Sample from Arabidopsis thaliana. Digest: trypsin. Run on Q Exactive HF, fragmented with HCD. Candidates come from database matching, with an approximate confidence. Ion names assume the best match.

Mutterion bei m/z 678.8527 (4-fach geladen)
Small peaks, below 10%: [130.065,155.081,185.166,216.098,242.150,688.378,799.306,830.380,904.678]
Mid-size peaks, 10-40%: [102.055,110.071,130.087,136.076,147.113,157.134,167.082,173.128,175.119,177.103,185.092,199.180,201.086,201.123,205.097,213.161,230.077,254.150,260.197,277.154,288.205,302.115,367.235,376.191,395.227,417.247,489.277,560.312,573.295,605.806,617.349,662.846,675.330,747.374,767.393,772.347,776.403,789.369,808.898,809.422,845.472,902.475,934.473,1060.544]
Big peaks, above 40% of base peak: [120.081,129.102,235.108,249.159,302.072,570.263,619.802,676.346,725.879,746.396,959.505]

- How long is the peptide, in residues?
  Length: 24 residues.

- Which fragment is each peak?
  - 147.113: y1 +K
- 260.197: y2 +I
- 617.349: y5 +EDL
- 746.396: y6 +E
- 902.475: y8 +GV
- 959.505: y9 +G
- 1060.544: y10 +T
- 277.154: b2 +YL
- 570.263: b9++
- 619.802: b10++ +V
- 676.346: b11++ +I
- 725.879: b12++ +V
- 776.403: b13++ +T
- 934.473: b17++
- 129.102: y1-H2O
- 130.087: y1-NH3
- 767.393: b13-H2O++
- 249.159: a2
- 173.128: internal VT-CO
- 185.166: internal LV-CO
- 201.123: internal VT
- 213.161: internal LV
- 216.098: internal TGG
- 102.055: imm E
- 110.071: imm H
- 136.076: imm Y

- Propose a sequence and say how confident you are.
  YLVQHHM[Oxidation]VDVIVTTTGGVEEDLIK, probability 99%

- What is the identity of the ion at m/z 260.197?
  That peak, m/z 260.197, is y2: the last 2 residues (IK), charge 1+.

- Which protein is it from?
  Deoxyhypusine synthase (DHS, Q9FI94), residues 117 to 140 (not unique: other genes encoding it, 2).

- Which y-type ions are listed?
  y1, y2, y5, y6, y8, y9 and y10.

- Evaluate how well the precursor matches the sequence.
  -0.9 ppm, based on a calculated m/z of 678.8533.